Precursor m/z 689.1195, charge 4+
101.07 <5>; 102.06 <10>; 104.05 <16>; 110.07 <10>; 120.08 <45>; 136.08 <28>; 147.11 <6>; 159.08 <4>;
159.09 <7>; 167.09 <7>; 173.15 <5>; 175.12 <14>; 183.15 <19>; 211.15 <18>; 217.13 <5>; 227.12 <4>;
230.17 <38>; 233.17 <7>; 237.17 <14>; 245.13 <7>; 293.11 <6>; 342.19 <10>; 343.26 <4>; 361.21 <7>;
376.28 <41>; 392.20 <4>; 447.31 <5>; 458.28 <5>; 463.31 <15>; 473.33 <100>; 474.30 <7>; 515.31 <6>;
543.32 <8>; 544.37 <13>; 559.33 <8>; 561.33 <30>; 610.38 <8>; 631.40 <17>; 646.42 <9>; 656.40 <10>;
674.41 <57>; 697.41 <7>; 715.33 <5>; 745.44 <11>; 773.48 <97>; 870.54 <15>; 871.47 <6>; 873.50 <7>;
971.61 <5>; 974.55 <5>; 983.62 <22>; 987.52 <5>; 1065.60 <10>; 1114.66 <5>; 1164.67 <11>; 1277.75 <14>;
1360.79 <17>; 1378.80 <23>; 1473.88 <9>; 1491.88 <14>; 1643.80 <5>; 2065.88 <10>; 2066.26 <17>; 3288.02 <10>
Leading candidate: [+229.1629]-MLSIVPLMAGGGMYETGAGGSAPK[+229.1629]
Posterior probability: 99%
Competing matches: nothing close
Formula: C115[13C]8H203N27[15N]2O35S3
Theoretical neutral mass: 2752.4368 Da
Precursor error: +4.4 ppm
Share of listed intensity explained: 64%
Source protein: Isocitrate dehydrogenase [NADP] (icd2, Q0JZW1)
Location: 568-591
Species: Cupriavidus necator
Neutral mass: 2752.449 Da
Stretches of unproven order: A9-E15, G17-A18
Assignments: E immonium = 102.06, M immonium = 104.05, Y immonium = 136.08, internal TG = 159.08, internal PL-CO = 183.15, internal PL = 211.15, intact tag = 230.17, y2++ = 237.17, internal YE = 293.11, internal PLM = 342.19, b1 = 361.21, y1 = 376.28, y2 = 473.33, b2 = 474.30, b3-H2O = 543.32, y3 = 544.37, b3 = 561.33, y4 = 631.40, a4 = 646.42, b4-H2O = 656.40, b4 = 674.41, y6 = 745.44, b5 = 773.48, b6 = 870.54, y8 = 873.50, y9 = 974.55, b7 = 983.62, b8 = 1114.66

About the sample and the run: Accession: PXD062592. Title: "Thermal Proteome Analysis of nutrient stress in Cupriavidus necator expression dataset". The origin of the sample is Cupriavidus necator H16. Sample conditions: strain: H16; material: cells. Digested with trypsin. Instrument | Q Exactive. Fragment m/z values are singly charged equivalents where a charge could be assigned, and as recorded otherwise.